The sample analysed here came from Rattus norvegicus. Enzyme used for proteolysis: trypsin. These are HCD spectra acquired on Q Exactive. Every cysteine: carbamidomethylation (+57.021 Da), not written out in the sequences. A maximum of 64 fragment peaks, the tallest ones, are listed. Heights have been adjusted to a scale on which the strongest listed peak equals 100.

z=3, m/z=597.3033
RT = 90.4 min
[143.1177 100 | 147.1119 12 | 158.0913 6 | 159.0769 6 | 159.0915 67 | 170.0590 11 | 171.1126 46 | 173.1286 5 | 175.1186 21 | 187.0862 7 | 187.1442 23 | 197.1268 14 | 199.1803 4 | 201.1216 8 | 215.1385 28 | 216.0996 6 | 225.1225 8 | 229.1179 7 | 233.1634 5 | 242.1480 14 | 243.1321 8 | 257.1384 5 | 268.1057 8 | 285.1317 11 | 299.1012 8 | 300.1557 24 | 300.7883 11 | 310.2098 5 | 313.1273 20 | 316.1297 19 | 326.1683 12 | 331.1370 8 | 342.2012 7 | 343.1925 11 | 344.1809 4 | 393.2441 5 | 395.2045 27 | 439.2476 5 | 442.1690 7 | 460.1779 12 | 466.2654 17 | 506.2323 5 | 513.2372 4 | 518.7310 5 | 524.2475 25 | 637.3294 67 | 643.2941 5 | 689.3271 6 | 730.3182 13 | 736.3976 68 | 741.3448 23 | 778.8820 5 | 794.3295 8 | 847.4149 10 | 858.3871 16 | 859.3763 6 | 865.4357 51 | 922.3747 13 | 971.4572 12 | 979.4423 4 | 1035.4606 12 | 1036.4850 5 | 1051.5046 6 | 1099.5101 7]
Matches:
* GIELTLQIQSHM[+15.9949]TM[+15.9949]R, probability 99%
Modified residues: oxidation on M12 and oxidation on M14 | Theoretical neutral mass: 1788.8862 Da | Mass error: +1.0 ppm | Matched intensity: 27% | Bonds covered: 7 of 14 | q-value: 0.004 | Protein: Serine hydroxymethyltransferase (Shmt1, Q6TXG7) | Residues: 625-639
Interpreted peaks: 143.1177 [a2]; 171.1126 [b2]; 300.1557 [b3]; 175.1186 [y1]; 858.3871 [y7-CH4SO]; 922.3747 [y7]; 1035.4606 [y8]; 326.1683 [internal ELT-H2O]; 794.3295 [y6]; 689.3271 [y11 2+]; 158.0913 [y1-NH3]; 643.2941 [y5-CH4SO]; 344.1809 [internal ELT]